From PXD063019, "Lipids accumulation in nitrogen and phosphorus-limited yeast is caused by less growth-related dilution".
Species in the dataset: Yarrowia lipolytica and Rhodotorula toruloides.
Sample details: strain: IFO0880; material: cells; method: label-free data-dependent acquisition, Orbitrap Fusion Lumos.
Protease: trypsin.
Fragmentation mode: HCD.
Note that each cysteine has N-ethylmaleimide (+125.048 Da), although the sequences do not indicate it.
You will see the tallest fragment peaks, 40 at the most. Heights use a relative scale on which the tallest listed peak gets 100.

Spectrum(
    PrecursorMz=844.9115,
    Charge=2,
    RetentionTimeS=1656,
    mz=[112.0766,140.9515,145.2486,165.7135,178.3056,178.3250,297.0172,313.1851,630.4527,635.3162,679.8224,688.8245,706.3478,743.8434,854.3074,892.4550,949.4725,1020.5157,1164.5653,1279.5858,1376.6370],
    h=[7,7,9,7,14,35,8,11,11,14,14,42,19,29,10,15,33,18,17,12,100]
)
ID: LAQPDGSAGSVATNSTGR
Est. probability: 90%
Competing matches: none
Elemental formula: C67H113N23O28
Theoretical neutral mass: 1687.8125 Da
Precursor mass error: -2.4 ppm
Intensity explained: 75%
Bonds covered: 8 of 17
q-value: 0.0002
Interpreted peaks: 313.1851: b(3) | 635.3162: y(6) | 679.8224: y(15)-18^2 | 688.8245: y(15)^2 | 706.3478: y(7) | 743.8434: y(16)-18^2 | 892.4550: y(9) | 949.4725: y(10) | 1020.5157: y(11) | 1164.5653: y(13) | 1279.5858: y(14) | 1376.6370: y(15)